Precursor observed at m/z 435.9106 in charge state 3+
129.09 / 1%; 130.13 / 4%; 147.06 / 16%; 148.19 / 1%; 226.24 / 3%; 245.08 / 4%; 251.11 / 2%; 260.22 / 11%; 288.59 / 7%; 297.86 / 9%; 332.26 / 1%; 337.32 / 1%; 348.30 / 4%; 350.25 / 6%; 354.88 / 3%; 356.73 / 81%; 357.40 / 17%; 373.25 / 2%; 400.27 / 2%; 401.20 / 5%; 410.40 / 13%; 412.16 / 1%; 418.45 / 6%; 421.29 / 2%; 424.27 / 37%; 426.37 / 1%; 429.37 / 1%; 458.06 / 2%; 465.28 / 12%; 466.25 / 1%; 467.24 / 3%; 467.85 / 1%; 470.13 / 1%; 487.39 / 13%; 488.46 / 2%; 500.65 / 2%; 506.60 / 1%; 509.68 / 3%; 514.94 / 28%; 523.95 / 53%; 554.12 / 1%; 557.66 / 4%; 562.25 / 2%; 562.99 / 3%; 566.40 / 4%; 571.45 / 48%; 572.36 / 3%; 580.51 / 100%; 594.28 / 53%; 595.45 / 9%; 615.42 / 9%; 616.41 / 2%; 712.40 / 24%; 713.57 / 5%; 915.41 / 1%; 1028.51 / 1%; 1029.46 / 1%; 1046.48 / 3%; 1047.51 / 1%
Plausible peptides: unknown

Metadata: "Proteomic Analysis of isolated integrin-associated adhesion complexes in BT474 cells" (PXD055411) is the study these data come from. The sample comes from Homo sapiens. Experimental condition: strain: BT474; material: isolated integrin-associated adhesion complexes. Acquisition instrument: LTQ FT. Expect fragment mass errors of up to 0.5 m/z.